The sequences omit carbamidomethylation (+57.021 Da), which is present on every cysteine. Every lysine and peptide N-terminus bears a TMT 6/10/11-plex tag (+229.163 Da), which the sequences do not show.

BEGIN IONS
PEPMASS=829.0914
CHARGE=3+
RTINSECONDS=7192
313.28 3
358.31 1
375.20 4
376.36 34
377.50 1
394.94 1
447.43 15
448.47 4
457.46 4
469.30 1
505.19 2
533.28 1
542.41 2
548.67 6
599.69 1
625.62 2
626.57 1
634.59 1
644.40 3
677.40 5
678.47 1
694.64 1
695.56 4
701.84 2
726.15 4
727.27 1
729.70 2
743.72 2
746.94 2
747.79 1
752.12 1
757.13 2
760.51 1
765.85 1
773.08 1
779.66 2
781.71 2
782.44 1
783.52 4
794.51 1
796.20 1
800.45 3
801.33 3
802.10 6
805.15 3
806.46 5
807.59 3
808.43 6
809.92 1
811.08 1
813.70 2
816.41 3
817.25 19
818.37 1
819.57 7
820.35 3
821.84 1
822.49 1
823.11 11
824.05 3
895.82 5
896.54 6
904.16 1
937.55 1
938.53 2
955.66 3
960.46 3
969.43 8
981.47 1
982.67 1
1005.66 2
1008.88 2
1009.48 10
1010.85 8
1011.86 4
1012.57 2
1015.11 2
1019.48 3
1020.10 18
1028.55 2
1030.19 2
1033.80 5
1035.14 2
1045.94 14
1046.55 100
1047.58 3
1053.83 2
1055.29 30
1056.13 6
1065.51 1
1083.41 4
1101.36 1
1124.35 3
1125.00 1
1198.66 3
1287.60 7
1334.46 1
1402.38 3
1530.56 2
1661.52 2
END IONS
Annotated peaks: 376.36: y1, 447.43: y2, 695.56: y4, 955.66: y6, 1083.41: y7, 1198.66: y8, 1015.11: y16^2, 457.46: b2, 625.62: b4, 783.52: b6, 896.54: b7, 1009.48: b8, 1287.60: b10, 644.40: b10^2, 969.43: b15^2, 1020.10: b16^2, 1055.29: b17^2, 677.40: y4-H2O, 806.46: y5-H2O, 757.13: b12-H2O^2, 1010.85: b16-H2O^2, 1046.55: b17-H2O^2, 377.50: y1+i, 448.47: y2+i, 678.47: y4-H2O+i, 807.59: y5-H2O+i
ID: LNPATGLIDYDQMEM[+15.9949]TAK, confident, 98%
Mods: oxidation on M15
Elemental formula: C102[13C]8H179N23[15N]2O35S2
Precursor mass error: -4.9 ppm
Explained intensity: 58%
Protein match: Serine hydroxymethyltransferase (SHMT2, A0A671XUY7)
Residues: 211-228
Species: Sparus aurata
Neutral mass: 2484.252 Da

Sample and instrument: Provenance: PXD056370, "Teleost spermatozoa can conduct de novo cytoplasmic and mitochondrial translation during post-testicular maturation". The specimen is from Sparus aurata. Enzymatic digestion was performed using trypsin. Frag. method: CID. Low-resolution MS/MS; allow 0.5 m/z on fragment masses.